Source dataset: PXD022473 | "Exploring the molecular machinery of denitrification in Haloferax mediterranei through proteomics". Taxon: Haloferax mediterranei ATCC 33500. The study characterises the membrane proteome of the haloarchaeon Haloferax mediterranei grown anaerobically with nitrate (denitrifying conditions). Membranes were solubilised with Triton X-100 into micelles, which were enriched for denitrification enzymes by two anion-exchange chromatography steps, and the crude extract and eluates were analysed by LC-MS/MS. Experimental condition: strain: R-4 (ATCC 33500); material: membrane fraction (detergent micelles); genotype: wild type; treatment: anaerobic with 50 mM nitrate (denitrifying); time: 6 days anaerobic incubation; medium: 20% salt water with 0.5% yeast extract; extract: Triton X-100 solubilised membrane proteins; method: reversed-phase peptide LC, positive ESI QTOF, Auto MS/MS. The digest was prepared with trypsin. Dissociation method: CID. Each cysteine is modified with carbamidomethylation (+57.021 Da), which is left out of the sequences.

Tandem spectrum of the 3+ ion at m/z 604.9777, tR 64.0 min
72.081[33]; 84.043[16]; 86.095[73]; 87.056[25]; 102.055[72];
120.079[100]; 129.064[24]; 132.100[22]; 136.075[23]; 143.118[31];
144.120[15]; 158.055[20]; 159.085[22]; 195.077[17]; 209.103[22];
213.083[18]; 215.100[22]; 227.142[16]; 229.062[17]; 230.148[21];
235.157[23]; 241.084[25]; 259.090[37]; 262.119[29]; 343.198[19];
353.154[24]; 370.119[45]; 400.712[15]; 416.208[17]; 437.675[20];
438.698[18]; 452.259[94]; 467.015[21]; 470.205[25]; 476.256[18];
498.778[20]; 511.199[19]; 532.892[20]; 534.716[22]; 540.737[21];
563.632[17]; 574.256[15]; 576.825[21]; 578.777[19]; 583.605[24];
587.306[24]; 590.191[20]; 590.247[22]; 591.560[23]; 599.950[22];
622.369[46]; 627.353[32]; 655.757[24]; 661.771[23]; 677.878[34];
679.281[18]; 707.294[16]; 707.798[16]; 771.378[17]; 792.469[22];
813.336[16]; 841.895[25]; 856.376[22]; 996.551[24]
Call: EEEATTGVGFGIGIPHAK
Reliability: 90%
Other candidates: none close
Formula: C80H125N21O27
Error: +3.2 ppm
Intensity explained: 46%
Protein match: PTS fructose transporter subunit IIA (ptsA, I3R4V9)
Protein positions: 55-72
Species: Haloferax mediterranei
Order taken from the database: E3-A4, G7-V8, G9-F10, G11-I12, G13-I14, P15-K18
Assignments:
72.081 imm. V
84.043 imm. E-18
86.095 imm. L/I
102.055 a1
120.079 imm. F
209.103 internal HA
241.084 b2-18
259.090 b2
262.119 internal GFG
370.119 b3-18
452.259 y4
498.778 y10(2+)
576.825 y12(2+)
622.369 y6
627.353 y13(2+)
677.878 y14(2+)
792.469 y8
856.376 b9-18
996.551 y10